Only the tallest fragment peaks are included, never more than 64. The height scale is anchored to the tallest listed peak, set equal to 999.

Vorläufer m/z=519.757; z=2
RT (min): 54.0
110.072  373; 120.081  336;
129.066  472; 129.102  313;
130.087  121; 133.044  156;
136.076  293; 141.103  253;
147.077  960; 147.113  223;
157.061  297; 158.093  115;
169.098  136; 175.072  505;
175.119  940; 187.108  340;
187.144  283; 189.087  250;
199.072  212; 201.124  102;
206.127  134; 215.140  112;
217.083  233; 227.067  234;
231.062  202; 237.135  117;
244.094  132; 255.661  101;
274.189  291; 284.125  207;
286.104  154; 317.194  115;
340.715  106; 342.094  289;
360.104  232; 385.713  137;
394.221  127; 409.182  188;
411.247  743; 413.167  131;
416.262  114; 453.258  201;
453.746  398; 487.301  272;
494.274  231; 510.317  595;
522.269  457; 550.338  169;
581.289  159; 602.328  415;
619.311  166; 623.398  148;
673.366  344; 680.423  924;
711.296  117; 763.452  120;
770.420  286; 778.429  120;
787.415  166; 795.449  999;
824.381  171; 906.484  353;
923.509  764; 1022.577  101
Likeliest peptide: C[+57.0215]N[+0.9840]NVLYVR
ID confidence: 0.55
Interpreted peaks: 133.044 is a1+; 136.076 is immonium Y; 158.093 is y1-NH3+; 175.119 is y1+; 274.189 is y2+; 550.338 is y4+; 763.452 is y6+

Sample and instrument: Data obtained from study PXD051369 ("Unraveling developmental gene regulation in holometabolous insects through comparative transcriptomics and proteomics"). The sample originates from Bombyx mori. Recorded for this sample: material: whole animal; time: pupa, day 3 post-pupation; stage: pupa. enzyme=trypsin. Tandem mass spectra were obtained on Orbitrap Exploris 480 by means of HCD fragmentation.